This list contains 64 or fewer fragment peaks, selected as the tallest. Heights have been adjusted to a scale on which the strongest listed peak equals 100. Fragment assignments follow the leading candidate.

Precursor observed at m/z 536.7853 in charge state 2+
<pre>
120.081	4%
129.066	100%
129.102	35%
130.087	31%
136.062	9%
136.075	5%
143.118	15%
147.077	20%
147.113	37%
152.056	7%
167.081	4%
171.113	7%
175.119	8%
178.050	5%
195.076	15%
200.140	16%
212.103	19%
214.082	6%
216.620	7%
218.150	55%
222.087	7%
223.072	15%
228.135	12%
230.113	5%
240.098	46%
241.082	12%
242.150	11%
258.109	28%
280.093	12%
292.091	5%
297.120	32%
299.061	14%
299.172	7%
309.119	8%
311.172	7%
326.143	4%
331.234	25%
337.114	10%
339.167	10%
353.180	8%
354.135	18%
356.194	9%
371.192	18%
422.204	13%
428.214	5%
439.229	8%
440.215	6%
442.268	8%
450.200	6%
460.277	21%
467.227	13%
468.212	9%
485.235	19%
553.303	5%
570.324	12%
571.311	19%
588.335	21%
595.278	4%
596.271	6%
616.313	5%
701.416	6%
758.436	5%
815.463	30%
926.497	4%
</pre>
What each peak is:
y1 +K: 147.113
y2 +A: 218.150
y3 +I: 331.234
y4 +E: 460.277
y5 +Q: 588.335
y6 +L: 701.416
y7 +G: 758.436
y8 +G: 815.463
b2 +EQ: 258.109
b5 +GGL: 485.235
y1-H2O: 129.102
y1-NH3: 130.087
y2-H2O: 200.140
y4-H2O: 442.268
y5-H2O: 570.324
y5-NH3: 571.311
y9-NH3: 926.497
b2-H2O: 240.098
b2-NH3: 241.082
b3-H2O: 297.120
b5-H2O: 467.227
b5-NH3: 468.212
b6-H2O: 595.278
b6-NH3: 596.271
a2: 230.113
GL-CO internal: 143.118
GL internal: 171.113
GGL internal: 228.135
LQ internal: 242.150
GLQ internal: 299.172
LQE-H2O internal: 353.180
QGGL internal: 356.194
LQE internal: 371.192
GLQE internal: 428.214
Sequence: EQGGLQEIAK
Probability: 0.99
Monoisotopic mass: 1071.5560 Da; Explained intensity: 62%; Bond coverage: 8 of 9; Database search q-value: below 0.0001; Species: Proteus mirabilis; Observed mass: 1071.556 Da; Order taken from the database: E1-Q2

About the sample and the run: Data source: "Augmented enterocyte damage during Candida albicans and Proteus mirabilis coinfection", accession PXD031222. The study's record names Candida albicans and Proteus mirabilis HI4320. Conditions of this sample: strain: HI4320; medium: KBM cell culture medium; treatment: none (unconditioned medium); time: 5 h. Proteolysis: trypsin. Measurements were performed with Q Exactive HF as the instrument.